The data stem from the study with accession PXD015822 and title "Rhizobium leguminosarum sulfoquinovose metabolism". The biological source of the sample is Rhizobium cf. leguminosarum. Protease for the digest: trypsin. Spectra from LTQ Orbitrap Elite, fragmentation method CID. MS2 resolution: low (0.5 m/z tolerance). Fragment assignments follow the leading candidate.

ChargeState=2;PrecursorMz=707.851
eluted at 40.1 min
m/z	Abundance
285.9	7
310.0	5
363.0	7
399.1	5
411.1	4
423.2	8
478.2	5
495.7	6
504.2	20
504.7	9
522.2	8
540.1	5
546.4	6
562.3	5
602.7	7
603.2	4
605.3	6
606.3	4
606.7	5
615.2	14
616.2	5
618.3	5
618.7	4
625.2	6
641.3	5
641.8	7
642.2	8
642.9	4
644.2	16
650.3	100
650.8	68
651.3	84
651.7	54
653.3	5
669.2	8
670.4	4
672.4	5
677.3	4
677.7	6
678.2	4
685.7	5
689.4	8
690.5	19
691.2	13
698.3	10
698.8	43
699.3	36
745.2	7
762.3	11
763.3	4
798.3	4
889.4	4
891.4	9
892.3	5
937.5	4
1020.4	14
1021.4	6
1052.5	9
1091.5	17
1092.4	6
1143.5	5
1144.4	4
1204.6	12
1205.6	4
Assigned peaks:
478.2: y4
615.2: y5 +H
762.3: y6 +F
891.4: y7 +E
1020.4: y8 +E
1091.5: y9 +A
546.4: y9^2
1204.6: y10 +L
602.7: y10^2
653.3: b6
937.5: b8 +FH
1052.5: b9 +D
698.8: prec-H2O^2
616.2: y5 M+1
763.3: y6 M+1
892.3: y7 M+1
1021.4: y8 M+1
1092.4: y9 M+1
1205.6: y10 M+1
Match: IPLAEEFHDTSR, high
Modifications: none
Calculated monoisotopic mass: 1413.6888 Da
Cleavages seen: 8 of 11
Neutral mass: 1413.687 Da